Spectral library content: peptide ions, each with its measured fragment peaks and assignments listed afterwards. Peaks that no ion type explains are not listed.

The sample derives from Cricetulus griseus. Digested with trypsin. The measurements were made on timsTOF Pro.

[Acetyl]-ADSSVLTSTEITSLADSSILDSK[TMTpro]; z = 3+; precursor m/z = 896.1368
(114.056) 74 = b1
(173.130) 20 = int(SL-CO)
(201.123) 13 = int(SL)
(215.140) 10 = int(LT)
(229.083) 17 = b2
(298.102) 10 = b3-H2O
(385.137) 39 = b4-H2O
(451.322) 24 = y1
(484.202) 37 = b5-H2O
(502.214) 13 = b5
(538.353) 53 = y2
(615.297) 28 = b6
(653.380) 100 = y3
(716.349) 26 = b7
(766.463) 83 = y4
(879.547) 16 = y5
(1015.458) 10 = b10-H2O
(1239.682) 17 = y9
How sure: confident

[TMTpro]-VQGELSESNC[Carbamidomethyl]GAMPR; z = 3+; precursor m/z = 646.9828
(175.118) 37 = y1
(403.207) 8 = y3
(404.284) 26 = b1
(531.272) 20 = y5
(532.336) 39 = b2
(589.360) 46 = b3
(690.409) 26 = a4
(691.300) 18 = y6
(718.403) 100 = b4
(805.341) 25 = y7
(831.481) 9 = b5
(892.377) 31 = y8
(918.517) 8 = b6
(1021.419) 19 = y9
(1108.449) 21 = y10
How sure: confident

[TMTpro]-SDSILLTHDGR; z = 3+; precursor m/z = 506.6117
(110.072) 100 = immonium H
(158.092) 22 = y1-NH3
(392.243) 6 = b1
(566.312) 16 = a3
(576.296) 7 = b3-H2O
(585.279) 8 = y5
(594.304) 32 = b3
(698.359) 16 = y6
(707.391) 13 = b4
(811.447) 13 = y7
How sure: confident

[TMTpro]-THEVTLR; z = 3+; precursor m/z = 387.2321
(110.072) 100 = immonium H
(305.216) 3 = intact tag
(378.268) 4 = a1
(406.265) 4 = b1
(488.320) 2 = y4
(617.358) 2 = y5
How sure: probable